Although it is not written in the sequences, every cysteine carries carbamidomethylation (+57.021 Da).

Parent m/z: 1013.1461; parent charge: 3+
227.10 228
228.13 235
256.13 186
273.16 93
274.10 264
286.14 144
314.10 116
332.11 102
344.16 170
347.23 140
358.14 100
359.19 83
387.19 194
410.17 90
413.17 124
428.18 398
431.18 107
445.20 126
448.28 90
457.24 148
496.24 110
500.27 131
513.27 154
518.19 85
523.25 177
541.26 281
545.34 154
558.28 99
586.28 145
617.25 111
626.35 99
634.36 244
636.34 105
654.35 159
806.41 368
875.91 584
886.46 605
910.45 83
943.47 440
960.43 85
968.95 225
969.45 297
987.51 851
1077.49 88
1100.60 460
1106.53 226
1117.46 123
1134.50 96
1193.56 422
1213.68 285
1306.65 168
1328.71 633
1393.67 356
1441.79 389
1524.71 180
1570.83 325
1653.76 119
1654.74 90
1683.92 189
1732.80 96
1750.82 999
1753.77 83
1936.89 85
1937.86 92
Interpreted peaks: 347.23 y3 +SLK; 448.28 y4 +T; 634.36 y5 +W; 806.41 y7 +GD; 943.47 y8 +H; 1106.53 y9 +Y; 1193.56 y10 +S; 1306.65 y11 +L; 1393.67 y12 +S; 1524.71 y13 +M; 1653.76 y14 +E; 1750.82 y15 +P; 875.91 y15(2+); 1936.89 y16 +W; 968.95 y16(2+); 1134.50 y19(2+) +DSE; 273.16 b2 +K(+43.01)T; 445.20 b4 +GD; 558.28 b5 +L; 1732.80 y15-H2O; 960.43 y16-NH3(2+); 256.13 b2-NH3; 428.18 b4-NH3; 541.26 b5-NH3; 654.35 b6-NH3; 227.10 int(PE); 274.10 int(TGD); 286.14 int(GDL); 314.10 int(DSE-H2O); 332.11 int(DSE); 358.14 int(PEM); 387.19 int(TGDL); 431.18 int(VDSE); 518.19 int(DSEW); 969.45 y16(2+) M+1
Plausible peptides:
* K(+43.01)TGDLIVDSEWPEMSLSYHGDWTSLK (0.55)
* (+43.01)-KTGDLIVDSEWPEMSLSYHGDWTSLK (0.30)
Species: Dreissena polymorpha
Observed mass: 3036.416 Da

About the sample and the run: Origin (species): Dreissena polymorpha. Digestion of the proteins employed trypsin. Instrument | Q Exactive HF.